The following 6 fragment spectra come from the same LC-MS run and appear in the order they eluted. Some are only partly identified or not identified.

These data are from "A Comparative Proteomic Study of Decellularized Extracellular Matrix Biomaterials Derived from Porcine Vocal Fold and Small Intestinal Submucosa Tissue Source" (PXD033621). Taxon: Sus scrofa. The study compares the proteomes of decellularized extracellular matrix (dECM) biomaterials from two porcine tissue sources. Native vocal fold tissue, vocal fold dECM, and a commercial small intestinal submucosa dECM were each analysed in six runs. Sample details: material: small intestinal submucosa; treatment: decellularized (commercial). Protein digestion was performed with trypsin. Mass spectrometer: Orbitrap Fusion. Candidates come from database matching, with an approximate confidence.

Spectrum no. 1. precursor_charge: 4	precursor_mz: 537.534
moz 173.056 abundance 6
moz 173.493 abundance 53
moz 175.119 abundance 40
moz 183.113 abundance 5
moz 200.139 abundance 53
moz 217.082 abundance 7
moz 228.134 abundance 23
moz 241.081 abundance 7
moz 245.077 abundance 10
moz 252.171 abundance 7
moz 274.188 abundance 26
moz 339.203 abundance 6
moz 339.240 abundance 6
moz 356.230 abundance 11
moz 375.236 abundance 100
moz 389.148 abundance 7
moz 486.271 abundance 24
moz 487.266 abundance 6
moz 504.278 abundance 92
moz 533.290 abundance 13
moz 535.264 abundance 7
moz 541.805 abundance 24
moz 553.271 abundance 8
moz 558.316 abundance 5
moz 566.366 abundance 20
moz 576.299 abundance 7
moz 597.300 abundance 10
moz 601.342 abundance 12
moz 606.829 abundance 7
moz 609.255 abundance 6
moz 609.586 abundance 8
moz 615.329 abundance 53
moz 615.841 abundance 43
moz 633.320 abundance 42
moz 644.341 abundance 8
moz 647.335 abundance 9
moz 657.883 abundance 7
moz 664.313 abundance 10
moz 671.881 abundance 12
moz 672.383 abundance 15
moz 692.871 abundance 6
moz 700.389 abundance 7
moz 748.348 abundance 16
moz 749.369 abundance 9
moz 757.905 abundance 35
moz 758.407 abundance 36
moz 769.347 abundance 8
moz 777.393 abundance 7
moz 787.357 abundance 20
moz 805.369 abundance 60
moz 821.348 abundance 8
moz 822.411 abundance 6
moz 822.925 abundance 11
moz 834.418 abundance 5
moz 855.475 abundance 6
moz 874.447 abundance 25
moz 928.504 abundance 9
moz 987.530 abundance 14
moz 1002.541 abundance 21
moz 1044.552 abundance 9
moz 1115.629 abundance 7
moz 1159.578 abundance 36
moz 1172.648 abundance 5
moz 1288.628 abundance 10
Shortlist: {"NLKPIKPM(diox)QFLGDEETVR": 0.85, "none of these": 0.15}
Theoretical neutral mass: 2146.1092 Da; Explained intensity: 60%; Protein's organism: Sus scrofa
Annotation:
moz 173.056 abundance 6 id int(GD)
moz 173.493 abundance 53 id ?
moz 175.119 abundance 40 id y1
moz 183.113 abundance 5 id ?
moz 200.139 abundance 53 id a2
moz 217.082 abundance 7 id int(DE-CO)
moz 228.134 abundance 23 id b2
moz 241.081 abundance 7 id ?
moz 245.077 abundance 10 id int(DE)
moz 252.171 abundance 7 id ?
moz 274.188 abundance 26 id y2
moz 339.203 abundance 6 id b3-NH3
moz 339.240 abundance 6 id int(LKP)
moz 356.230 abundance 11 id b3
moz 375.236 abundance 100 id y3
moz 389.148 abundance 7 id int(PM(diox)Q)
moz 486.271 abundance 24 id y4-H2O
moz 487.266 abundance 6 id ?
moz 504.278 abundance 92 id y4
moz 533.290 abundance 13 id b9-NH3^2
moz 535.264 abundance 7 id ?
moz 541.805 abundance 24 id b9^2
moz 553.271 abundance 8 id ?
moz 558.316 abundance 5 id ?
moz 566.366 abundance 20 id b5
moz 576.299 abundance 7 id ?
moz 597.300 abundance 10 id ?
moz 601.342 abundance 12 id ?
moz 606.829 abundance 7 id b10-NH3^2
moz 609.255 abundance 6 id ?
moz 609.586 abundance 8 id ?
moz 615.329 abundance 53 id ?
moz 615.841 abundance 43 id ?
moz 633.320 abundance 42 id y5
moz 644.341 abundance 8 id ?
moz 647.335 abundance 9 id ?
moz 657.883 abundance 7 id ?
moz 664.313 abundance 10 id ?
moz 671.881 abundance 12 id b11^2
moz 672.383 abundance 15 id b11^2 13C
moz 692.871 abundance 6 id ?
moz 700.389 abundance 7 id b12^2
moz 748.348 abundance 16 id y6
moz 749.369 abundance 9 id ?
moz 757.905 abundance 35 id b13^2
moz 758.407 abundance 36 id b13^2 13C
moz 769.347 abundance 8 id ?
moz 777.393 abundance 7 id ?
moz 787.357 abundance 20 id y7-H2O
moz 805.369 abundance 60 id y7
moz 821.348 abundance 8 id ?
moz 822.411 abundance 6 id ?
moz 822.925 abundance 11 id ?
moz 834.418 abundance 5 id ?
moz 855.475 abundance 6 id ?
moz 874.447 abundance 25 id ?
moz 928.504 abundance 9 id ?
moz 987.530 abundance 14 id ?
moz 1002.541 abundance 21 id ?
moz 1044.552 abundance 9 id ?
moz 1115.629 abundance 7 id ?
moz 1159.578 abundance 36 id ?
moz 1172.648 abundance 5 id ?
moz 1288.628 abundance 10 id ?

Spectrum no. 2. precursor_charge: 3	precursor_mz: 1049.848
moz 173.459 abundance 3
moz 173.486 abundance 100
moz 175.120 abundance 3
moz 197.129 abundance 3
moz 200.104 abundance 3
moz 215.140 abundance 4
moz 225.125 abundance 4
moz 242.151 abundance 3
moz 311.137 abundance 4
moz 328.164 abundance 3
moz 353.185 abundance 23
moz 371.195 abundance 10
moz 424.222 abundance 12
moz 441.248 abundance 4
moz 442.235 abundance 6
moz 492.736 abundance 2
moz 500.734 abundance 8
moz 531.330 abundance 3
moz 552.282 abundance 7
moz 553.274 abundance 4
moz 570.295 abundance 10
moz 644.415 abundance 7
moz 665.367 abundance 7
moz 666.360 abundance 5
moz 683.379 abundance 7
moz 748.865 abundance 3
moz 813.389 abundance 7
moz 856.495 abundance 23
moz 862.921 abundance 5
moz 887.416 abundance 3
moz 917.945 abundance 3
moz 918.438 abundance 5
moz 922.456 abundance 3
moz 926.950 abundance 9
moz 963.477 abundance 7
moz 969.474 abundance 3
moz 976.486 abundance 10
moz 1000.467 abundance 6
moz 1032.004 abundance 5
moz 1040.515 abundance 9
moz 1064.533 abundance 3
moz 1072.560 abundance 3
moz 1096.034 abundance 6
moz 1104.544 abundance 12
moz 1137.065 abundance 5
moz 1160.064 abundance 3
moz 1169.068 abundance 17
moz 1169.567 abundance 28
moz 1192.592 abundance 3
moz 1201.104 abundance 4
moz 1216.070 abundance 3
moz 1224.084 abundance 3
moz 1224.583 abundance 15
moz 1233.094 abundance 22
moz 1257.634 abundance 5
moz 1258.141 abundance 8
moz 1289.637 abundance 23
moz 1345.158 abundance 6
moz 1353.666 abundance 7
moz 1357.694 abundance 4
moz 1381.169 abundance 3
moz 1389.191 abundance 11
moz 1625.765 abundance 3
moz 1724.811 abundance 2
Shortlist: {"ELQAQLQEQQVQVEM(diox)DM(ox)SKPDLTAALR": 0.90}
Theoretical neutral mass: 3146.5224 Da; Explained intensity: 68%
Annotation:
moz 173.459 abundance 3 id ?
moz 173.486 abundance 100 id ?
moz 175.120 abundance 3 id y1
moz 197.129 abundance 3 id ?
moz 200.104 abundance 3 id int(QA)
moz 215.140 abundance 4 id a2
moz 225.125 abundance 4 id b2-H2O
moz 242.151 abundance 3 id int(LQ)
moz 311.137 abundance 4 id ?
moz 328.164 abundance 3 id int(QAQ)
moz 353.185 abundance 23 id b3-H2O
moz 371.195 abundance 10 id b3
moz 424.222 abundance 12 id b4-H2O
moz 441.248 abundance 4 id int(LQAQ)
moz 442.235 abundance 6 id b4
moz 492.736 abundance 2 id ?
moz 500.734 abundance 8 id ?
moz 531.330 abundance 3 id y5
moz 552.282 abundance 7 id b5-H2O
moz 553.274 abundance 4 id ?
moz 570.295 abundance 10 id b5
moz 644.415 abundance 7 id y6
moz 665.367 abundance 7 id b6-H2O
moz 666.360 abundance 5 id ?
moz 683.379 abundance 7 id b6
moz 748.865 abundance 3 id y13^2
moz 813.389 abundance 7 id y14^2
moz 856.495 abundance 23 id y8
moz 862.921 abundance 5 id y15^2
moz 887.416 abundance 3 id ?
moz 917.945 abundance 3 id y16-H2O^2
moz 918.438 abundance 5 id y16-NH3^2
moz 922.456 abundance 3 id ?
moz 926.950 abundance 9 id y16^2
moz 963.477 abundance 7 id ?
moz 969.474 abundance 3 id ?
moz 976.486 abundance 10 id y17^2
moz 1000.467 abundance 6 id ?
moz 1032.004 abundance 5 id y18-NH3^2
moz 1040.515 abundance 9 id y18^2
moz 1064.533 abundance 3 id ?
moz 1072.560 abundance 3 id ?
moz 1096.034 abundance 6 id y19-NH3^2
moz 1104.544 abundance 12 id y19^2
moz 1137.065 abundance 5 id y20-CH4SO^2
moz 1160.064 abundance 3 id y20-H2O^2
moz 1169.068 abundance 17 id y20^2
moz 1169.567 abundance 28 id y20^2 13C
moz 1192.592 abundance 3 id ?
moz 1201.104 abundance 4 id y21-CH4SO^2
moz 1216.070 abundance 3 id ?
moz 1224.084 abundance 3 id y21-H2O^2
moz 1224.583 abundance 15 id y21-NH3^2
moz 1233.094 abundance 22 id y21^2
moz 1257.634 abundance 5 id y22-CH4SO^2
moz 1258.141 abundance 8 id y22-CH4SO^2 13C
moz 1289.637 abundance 23 id y22^2
moz 1345.158 abundance 6 id y23-NH3^2
moz 1353.666 abundance 7 id y23^2
moz 1357.694 abundance 4 id ?
moz 1381.169 abundance 3 id ?
moz 1389.191 abundance 11 id y24^2
moz 1625.765 abundance 3 id y14
moz 1724.811 abundance 2 id ?

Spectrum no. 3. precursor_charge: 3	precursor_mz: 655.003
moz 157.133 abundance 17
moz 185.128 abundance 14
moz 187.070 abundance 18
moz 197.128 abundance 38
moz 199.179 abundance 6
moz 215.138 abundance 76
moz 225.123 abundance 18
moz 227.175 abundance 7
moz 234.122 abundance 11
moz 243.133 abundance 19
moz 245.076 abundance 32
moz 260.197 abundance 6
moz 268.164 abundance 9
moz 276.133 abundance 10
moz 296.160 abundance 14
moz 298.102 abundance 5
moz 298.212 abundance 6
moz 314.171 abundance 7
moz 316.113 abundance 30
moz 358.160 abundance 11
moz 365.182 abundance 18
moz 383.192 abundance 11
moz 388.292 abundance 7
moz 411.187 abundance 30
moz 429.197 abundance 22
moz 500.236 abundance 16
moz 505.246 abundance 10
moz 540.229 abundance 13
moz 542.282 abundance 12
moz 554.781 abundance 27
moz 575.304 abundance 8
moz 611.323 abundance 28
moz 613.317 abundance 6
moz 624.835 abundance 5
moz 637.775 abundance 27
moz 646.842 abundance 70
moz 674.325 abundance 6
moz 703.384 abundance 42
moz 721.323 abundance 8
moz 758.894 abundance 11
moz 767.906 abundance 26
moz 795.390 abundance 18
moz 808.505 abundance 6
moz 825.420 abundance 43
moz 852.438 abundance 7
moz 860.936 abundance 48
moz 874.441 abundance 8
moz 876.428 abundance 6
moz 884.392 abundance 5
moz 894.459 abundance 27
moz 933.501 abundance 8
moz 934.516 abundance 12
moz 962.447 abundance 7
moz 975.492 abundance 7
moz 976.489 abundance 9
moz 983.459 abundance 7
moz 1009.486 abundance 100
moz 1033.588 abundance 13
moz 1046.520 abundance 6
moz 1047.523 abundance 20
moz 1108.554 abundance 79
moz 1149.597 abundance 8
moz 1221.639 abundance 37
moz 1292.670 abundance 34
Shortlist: {"ELADEIALVDVM(diox)EDKLK": 0.90}
Theoretical neutral mass: 1961.9867 Da; Explained intensity: 74%
Annotation:
moz 157.133 abundance 17 id int(LA-CO)
moz 185.128 abundance 14 id int(LA)
moz 187.070 abundance 18 id int(AD)
moz 197.128 abundance 38 id ?
moz 199.179 abundance 6 id ?
moz 215.138 abundance 76 id a2
moz 225.123 abundance 18 id b2-H2O
moz 227.175 abundance 7 id ?
moz 234.122 abundance 11 id ?
moz 243.133 abundance 19 id b2
moz 245.076 abundance 32 id int(DE)
moz 260.197 abundance 6 id y2
moz 268.164 abundance 9 id ?
moz 276.133 abundance 10 id ?
moz 296.160 abundance 14 id b3-H2O
moz 298.102 abundance 5 id int(ADE-H2O)
moz 298.212 abundance 6 id int(IAL)
moz 314.171 abundance 7 id b3
moz 316.113 abundance 30 id int(ADE)
moz 358.160 abundance 11 id int(DEI)
moz 365.182 abundance 18 id ?
moz 383.192 abundance 11 id ?
moz 388.292 abundance 7 id y3
moz 411.187 abundance 30 id b4-H2O
moz 429.197 abundance 22 id b4
moz 500.236 abundance 16 id ?
moz 505.246 abundance 10 id y8^2
moz 540.229 abundance 13 id b5-H2O
moz 542.282 abundance 12 id ?
moz 554.781 abundance 27 id y9^2
moz 575.304 abundance 8 id ?
moz 611.323 abundance 28 id y10^2
moz 613.317 abundance 6 id ?
moz 624.835 abundance 5 id ?
moz 637.775 abundance 27 id ?
moz 646.842 abundance 70 id y11^2
moz 674.325 abundance 6 id ?
moz 703.384 abundance 42 id y12^2
moz 721.323 abundance 8 id ?
moz 758.894 abundance 11 id y13-H2O^2
moz 767.906 abundance 26 id y13^2
moz 795.390 abundance 18 id y6
moz 808.505 abundance 6 id ?
moz 825.420 abundance 43 id y14^2
moz 852.438 abundance 7 id ?
moz 860.936 abundance 48 id y15^2
moz 874.441 abundance 8 id ?
moz 876.428 abundance 6 id ?
moz 884.392 abundance 5 id ?
moz 894.459 abundance 27 id y7
moz 933.501 abundance 8 id ?
moz 934.516 abundance 12 id ?
moz 962.447 abundance 7 id ?
moz 975.492 abundance 7 id ?
moz 976.489 abundance 9 id ?
moz 983.459 abundance 7 id ?
moz 1009.486 abundance 100 id y8
moz 1033.588 abundance 13 id ?
moz 1046.520 abundance 6 id ?
moz 1047.523 abundance 20 id ?
moz 1108.554 abundance 79 id y9
moz 1149.597 abundance 8 id ?
moz 1221.639 abundance 37 id y10
moz 1292.670 abundance 34 id y11

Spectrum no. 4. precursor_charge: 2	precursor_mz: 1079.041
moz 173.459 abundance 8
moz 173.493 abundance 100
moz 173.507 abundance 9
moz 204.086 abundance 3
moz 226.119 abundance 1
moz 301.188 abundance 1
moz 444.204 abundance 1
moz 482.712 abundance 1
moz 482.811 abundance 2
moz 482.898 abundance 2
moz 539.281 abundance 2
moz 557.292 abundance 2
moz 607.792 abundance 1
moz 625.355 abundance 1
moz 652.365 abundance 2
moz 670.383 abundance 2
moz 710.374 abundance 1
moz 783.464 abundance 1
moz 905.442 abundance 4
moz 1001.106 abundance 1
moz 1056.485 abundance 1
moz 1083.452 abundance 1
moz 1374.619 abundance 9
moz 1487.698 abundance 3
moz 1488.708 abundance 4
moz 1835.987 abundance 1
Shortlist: {"SGLGELILPENEPGSSIM(diox)PGK": 0.40, "none of these": 0.60}
Annotation:
moz 173.459 abundance 8 id ?
moz 173.493 abundance 100 id ?
moz 173.507 abundance 9 id ?
moz 204.086 abundance 3 id ?
moz 226.119 abundance 1 id ?
moz 301.188 abundance 1 id y3
moz 444.204 abundance 1 id b5
moz 482.712 abundance 1 id ?
moz 482.811 abundance 2 id ?
moz 482.898 abundance 2 id ?
moz 539.281 abundance 2 id b6-H2O
moz 557.292 abundance 2 id b6
moz 607.792 abundance 1 id ?
moz 625.355 abundance 1 id ?
moz 652.365 abundance 2 id b7-H2O
moz 670.383 abundance 2 id b7
moz 710.374 abundance 1 id ?
moz 783.464 abundance 1 id b8
moz 905.442 abundance 4 id y9
moz 1001.106 abundance 1 id ?
moz 1056.485 abundance 1 id ?
moz 1083.452 abundance 1 id ?
moz 1374.619 abundance 9 id y13
moz 1487.698 abundance 3 id y14
moz 1488.708 abundance 4 id y14 13C
moz 1835.987 abundance 1 id ?

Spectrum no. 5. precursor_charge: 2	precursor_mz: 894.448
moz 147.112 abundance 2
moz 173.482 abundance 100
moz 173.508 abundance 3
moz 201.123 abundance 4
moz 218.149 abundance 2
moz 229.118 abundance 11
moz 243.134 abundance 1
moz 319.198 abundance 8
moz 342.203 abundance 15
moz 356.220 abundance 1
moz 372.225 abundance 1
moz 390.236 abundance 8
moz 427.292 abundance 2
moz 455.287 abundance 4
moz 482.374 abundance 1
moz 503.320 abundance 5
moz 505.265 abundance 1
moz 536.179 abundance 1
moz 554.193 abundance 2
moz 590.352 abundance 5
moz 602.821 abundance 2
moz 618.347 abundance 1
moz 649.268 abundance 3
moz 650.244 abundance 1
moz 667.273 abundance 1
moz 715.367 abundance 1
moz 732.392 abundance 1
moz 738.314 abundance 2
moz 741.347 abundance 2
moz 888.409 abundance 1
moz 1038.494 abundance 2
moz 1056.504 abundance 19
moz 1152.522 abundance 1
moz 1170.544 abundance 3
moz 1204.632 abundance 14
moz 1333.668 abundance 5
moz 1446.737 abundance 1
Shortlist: {"VELLYNPAFC(triox)SLATAK": 0.90}
Theoretical neutral mass: 1786.8811 Da; Explained intensity: 43%
Annotation:
moz 147.112 abundance 2 id y1
moz 173.482 abundance 100 id ?
moz 173.508 abundance 3 id ?
moz 201.123 abundance 4 id a2
moz 218.149 abundance 2 id y2
moz 229.118 abundance 11 id b2
moz 243.134 abundance 1 id int(EL)
moz 319.198 abundance 8 id y3
moz 342.203 abundance 15 id b3
moz 356.220 abundance 1 id int(ELL)
moz 372.225 abundance 1 id y4-H2O
moz 390.236 abundance 8 id y4
moz 427.292 abundance 2 id a4
moz 455.287 abundance 4 id b4
moz 482.374 abundance 1 id ?
moz 503.320 abundance 5 id y5
moz 505.265 abundance 1 id ?
moz 536.179 abundance 1 id ?
moz 554.193 abundance 2 id int(PAFC(triox)S)
moz 590.352 abundance 5 id y6
moz 602.821 abundance 2 id ?
moz 618.347 abundance 1 id b5
moz 649.268 abundance 3 id ?
moz 650.244 abundance 1 id ?
moz 667.273 abundance 1 id int(PAFC(triox)SL)
moz 715.367 abundance 1 id b6-NH3
moz 732.392 abundance 1 id b6
moz 738.314 abundance 2 id ?
moz 741.347 abundance 2 id y7
moz 888.409 abundance 1 id y8
moz 1038.494 abundance 2 id y10-H2O
moz 1056.504 abundance 19 id y10
moz 1152.522 abundance 1 id ?
moz 1170.544 abundance 3 id y11
moz 1204.632 abundance 14 id ?
moz 1333.668 abundance 5 id ?
moz 1446.737 abundance 1 id ?

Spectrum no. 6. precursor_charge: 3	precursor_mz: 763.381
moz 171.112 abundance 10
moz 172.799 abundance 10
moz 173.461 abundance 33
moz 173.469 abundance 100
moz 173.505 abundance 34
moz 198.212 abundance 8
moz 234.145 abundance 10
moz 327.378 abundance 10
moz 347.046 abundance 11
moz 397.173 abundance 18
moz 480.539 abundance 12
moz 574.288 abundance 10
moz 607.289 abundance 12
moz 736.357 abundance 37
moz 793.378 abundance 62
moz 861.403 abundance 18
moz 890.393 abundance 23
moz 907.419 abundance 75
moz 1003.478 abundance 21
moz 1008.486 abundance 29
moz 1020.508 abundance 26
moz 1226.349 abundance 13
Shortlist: {"AVANETGAFFFLINGPEIM(diox)SK": 0.40, "none of these": 0.60}
Annotation:
moz 171.112 abundance 10 id b2
moz 172.799 abundance 10 id ?
moz 173.461 abundance 33 id ?
moz 173.469 abundance 100 id ?
moz 173.505 abundance 34 id ?
moz 198.212 abundance 8 id ?
moz 234.145 abundance 10 id y2
moz 327.378 abundance 10 id ?
moz 347.046 abundance 11 id ?
moz 397.173 abundance 18 id y3
moz 480.539 abundance 12 id ?
moz 574.288 abundance 10 id ?
moz 607.289 abundance 12 id ?
moz 736.357 abundance 37 id y6
moz 793.378 abundance 62 id y7
moz 861.403 abundance 18 id b9
moz 890.393 abundance 23 id y8-NH3
moz 907.419 abundance 75 id y8
moz 1003.478 abundance 21 id y9-NH3
moz 1008.486 abundance 29 id b10
moz 1020.508 abundance 26 id y9
moz 1226.349 abundance 13 id ?